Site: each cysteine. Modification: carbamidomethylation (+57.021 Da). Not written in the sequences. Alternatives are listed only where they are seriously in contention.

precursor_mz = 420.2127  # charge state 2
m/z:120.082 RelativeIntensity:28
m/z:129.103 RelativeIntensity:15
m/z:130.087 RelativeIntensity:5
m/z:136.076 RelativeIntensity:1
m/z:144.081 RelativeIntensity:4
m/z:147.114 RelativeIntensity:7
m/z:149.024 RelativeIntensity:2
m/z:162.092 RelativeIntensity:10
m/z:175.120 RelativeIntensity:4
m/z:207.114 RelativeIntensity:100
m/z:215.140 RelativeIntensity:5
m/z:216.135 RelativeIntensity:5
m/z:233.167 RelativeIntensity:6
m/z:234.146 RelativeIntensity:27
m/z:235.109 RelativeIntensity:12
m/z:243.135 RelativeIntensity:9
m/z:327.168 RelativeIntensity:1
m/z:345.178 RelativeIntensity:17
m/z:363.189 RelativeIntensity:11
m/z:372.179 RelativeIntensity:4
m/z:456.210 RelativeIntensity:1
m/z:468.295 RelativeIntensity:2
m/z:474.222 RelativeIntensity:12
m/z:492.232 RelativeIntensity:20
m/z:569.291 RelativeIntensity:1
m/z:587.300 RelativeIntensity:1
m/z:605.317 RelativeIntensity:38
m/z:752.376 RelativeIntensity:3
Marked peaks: {"147.114": "y1", "234.146": "y2", "363.189": "y3", "492.232": "y4", "605.317": "y5", "235.109": "b2", "129.103": "y1-18", "130.087": "y1-17", "216.135": "y2-18", "345.178": "y3-18", "474.222": "y4-18", "207.114": "a2", "215.140": "int. IE-28", "243.135": "int. IE", "372.179": "int. IEE", "120.082": "imm(F)"}
Call: SFIEESK
Estimated probability: 99%
PTMs: none | Chemical formula: C37H58N8O14 | Calculated mass: 838.4072 Da | Precursor error: +4.3 ppm | Measured neutral mass: 838.411 Da

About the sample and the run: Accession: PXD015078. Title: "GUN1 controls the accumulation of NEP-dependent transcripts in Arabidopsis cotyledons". Origin (species): Arabidopsis thaliana. Sample conditions: strain: Col-0; genotype: wild type; material: seedlings (cotyledons); treatment: none (no lincomycin); time: 6 days after sowing; extract: soluble protein fraction. Digestion enzyme: trypsin. The peptides were measured on Q Exactive.